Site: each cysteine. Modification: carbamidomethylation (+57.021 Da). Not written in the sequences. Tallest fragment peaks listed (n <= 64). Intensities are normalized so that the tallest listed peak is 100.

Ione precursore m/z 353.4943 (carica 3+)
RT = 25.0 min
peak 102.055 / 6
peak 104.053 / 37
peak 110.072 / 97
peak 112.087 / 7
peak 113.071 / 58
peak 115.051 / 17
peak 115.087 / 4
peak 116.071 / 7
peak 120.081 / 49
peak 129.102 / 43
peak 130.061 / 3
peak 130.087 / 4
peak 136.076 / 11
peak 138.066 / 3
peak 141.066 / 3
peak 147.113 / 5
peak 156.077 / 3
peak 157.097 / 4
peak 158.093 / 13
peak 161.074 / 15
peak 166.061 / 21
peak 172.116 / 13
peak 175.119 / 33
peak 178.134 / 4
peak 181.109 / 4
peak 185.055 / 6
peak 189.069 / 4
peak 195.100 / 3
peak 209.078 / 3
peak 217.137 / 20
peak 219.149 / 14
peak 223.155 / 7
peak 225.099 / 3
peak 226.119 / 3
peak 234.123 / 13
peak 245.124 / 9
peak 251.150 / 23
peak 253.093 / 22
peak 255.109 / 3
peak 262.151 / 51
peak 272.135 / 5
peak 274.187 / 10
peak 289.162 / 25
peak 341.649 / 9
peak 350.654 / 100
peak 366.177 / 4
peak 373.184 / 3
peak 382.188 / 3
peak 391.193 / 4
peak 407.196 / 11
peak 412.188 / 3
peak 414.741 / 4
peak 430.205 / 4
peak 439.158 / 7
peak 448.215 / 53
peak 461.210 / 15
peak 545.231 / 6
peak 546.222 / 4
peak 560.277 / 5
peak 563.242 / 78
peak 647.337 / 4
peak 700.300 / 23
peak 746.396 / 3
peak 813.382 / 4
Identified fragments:
y1 +R: 175.12
y2 +S: 262.15
y3 +E: 391.19
y4 +G: 448.22
y5 +D: 563.24
y6 +H: 700.30
y6^2: 350.65
y7 +I: 813.38
y7^2: 407.20
b2 +GG: 115.05
y1-NH3: 158.09
y2-NH3: 245.12
y3-H2O: 373.18
y4-H2O: 430.21
y5-H2O: 545.23
y6-H2O^2: 341.65
int GM-CO: 161.07
int GM: 189.07
int IH-CO: 223.16
int HD-CO: 225.10
int IH: 251.15
int HD: 253.09
int IHD: 366.18
int MIH: 382.19
int HDGE: 439.16
Imm-E: 102.06
Imm-M: 104.05
Imm-H: 110.07
Imm-R-NH3: 112.09
Best hit: GGMIHDGESR
ID confidence: 99%
Next best: none
Mods: none
Monoisotopic mass: 1057.4611 Da
Error: -0.0 ppm
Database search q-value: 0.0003
Neutral mass: 1057.461 Da
Residues the ladder does not order: none

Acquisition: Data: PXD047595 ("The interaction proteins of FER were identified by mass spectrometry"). Organism: Arabidopsis thaliana. Sample details: genotype: FER-GFP transgenic; treatment: FER-GFP pull-down. Digest: trypsin. MS2 spectra: HCD, acquired on Q Exactive Plus.